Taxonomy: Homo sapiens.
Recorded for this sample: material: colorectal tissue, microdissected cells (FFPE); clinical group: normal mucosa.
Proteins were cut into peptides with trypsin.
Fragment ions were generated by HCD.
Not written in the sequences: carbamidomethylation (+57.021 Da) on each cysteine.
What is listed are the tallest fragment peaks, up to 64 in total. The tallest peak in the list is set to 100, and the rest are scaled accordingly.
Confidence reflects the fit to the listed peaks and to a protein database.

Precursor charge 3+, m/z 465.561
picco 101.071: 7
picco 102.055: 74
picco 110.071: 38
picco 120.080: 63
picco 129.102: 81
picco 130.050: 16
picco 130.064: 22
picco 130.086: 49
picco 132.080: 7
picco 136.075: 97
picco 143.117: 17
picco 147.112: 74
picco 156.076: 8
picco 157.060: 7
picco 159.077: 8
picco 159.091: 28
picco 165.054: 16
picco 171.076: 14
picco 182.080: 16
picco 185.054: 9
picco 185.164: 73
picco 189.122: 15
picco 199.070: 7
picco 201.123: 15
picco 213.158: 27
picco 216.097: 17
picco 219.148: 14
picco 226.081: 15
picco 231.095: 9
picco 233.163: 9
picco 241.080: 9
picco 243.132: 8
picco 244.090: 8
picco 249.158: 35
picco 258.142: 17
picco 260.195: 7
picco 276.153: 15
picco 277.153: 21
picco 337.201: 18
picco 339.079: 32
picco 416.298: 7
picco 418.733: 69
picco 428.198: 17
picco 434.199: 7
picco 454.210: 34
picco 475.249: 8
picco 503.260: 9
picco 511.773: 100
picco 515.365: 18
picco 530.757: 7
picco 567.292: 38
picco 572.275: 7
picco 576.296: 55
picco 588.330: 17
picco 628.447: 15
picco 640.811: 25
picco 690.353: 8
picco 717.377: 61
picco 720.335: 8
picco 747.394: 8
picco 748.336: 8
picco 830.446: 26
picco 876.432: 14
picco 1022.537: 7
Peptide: NEEWYRLQEK
P(correct): 99%
Alternatives: nothing close
Modifications: none
Chemical formula: C62H91N17O20
Monoisotopic mass: 1393.6626 Da
Explained intensity: 50%
Bonds covered: 7 of 9
Protein's organism: Homo sapiens
Observed mass: 1393.661 Da
What each peak is:
mz,ion
101.071,immonium Q
102.055,immonium E
129.102,y1-H2O
130.086,y1-NH3
136.075,immonium Y
147.112,y1
159.091,immonium W
216.097,a2
226.081,b2-H2O
244.090,b2
258.142,y2-H2O
276.153,y2
337.201,y5(2+)
418.733,y6(2+)
503.260,y7-NH3(2+)
511.773,y7(2+)
567.292,y8-H2O(2+)
576.296,y8(2+)
640.811,y9(2+)
1022.537,y7